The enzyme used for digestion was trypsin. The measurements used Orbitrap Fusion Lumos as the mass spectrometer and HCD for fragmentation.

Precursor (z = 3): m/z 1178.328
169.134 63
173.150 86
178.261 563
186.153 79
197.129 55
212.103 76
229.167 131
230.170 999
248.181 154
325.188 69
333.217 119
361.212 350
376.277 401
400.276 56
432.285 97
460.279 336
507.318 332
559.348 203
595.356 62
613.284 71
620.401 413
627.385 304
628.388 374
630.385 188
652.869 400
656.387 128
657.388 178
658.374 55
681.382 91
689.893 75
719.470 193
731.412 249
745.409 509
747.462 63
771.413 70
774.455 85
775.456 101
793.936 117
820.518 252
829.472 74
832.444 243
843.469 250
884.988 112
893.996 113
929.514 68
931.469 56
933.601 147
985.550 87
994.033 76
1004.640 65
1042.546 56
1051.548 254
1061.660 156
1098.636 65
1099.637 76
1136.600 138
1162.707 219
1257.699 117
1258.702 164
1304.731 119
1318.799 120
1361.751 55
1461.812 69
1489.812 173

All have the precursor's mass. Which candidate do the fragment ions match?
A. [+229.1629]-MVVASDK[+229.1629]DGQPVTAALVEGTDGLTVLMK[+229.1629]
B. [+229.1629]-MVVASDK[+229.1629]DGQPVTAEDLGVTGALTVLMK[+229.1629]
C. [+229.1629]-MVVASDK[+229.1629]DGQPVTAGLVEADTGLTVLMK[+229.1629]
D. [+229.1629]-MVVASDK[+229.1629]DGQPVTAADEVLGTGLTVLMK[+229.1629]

[+229.1629]-MVVASDK[+229.1629]DGQPVTAEDLGVTGALTVLMK[+229.1629], option B.

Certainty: 0.99
Ions assigned:
  169.134 internal PV-CO
  197.129 internal PV
  230.170 cleaved tag
  325.188 internal QPV
  333.217 a1
  361.212 b1
  376.277 y1
  432.285 a2
  460.279 b2
  507.318 y2
  559.348 b3
  595.356 b7(2+)
  613.284 internal PVTAED
  620.401 y3
  630.385 b4
  652.869 b8(2+)
  658.374 internal K[+229.1629]DGQ
  681.382 b9(2+)
  719.470 y4
  745.409 b10(2+)
  793.936 b11(2+)
  820.518 y5
  829.472 y14-H2O(2+)
  832.444 b6
  843.469 b12(2+)
  884.988 b13-H2O(2+)
  893.996 b13(2+)
  929.514 b14(2+)
  933.601 y6
  994.033 b15(2+)
  1004.640 y7
  1042.546 b16-H2O(2+)
  1051.548 b16(2+)
  1061.660 y8
  1136.600 b18(2+)
  1162.707 y9
  1304.731 b8
  1318.799 y11
  1361.751 b9
  1461.812 a10
  1489.812 b10
Another precursor seems to contribute: [+229.1629]-LGLDFPNLPYLIDGSHK[+229.1629], charge 2, m/z 1179.17; its peaks: b2 400.276, b4 628.388, y4 657.388, b5 775.456, b8 1099.637, y9 1258.702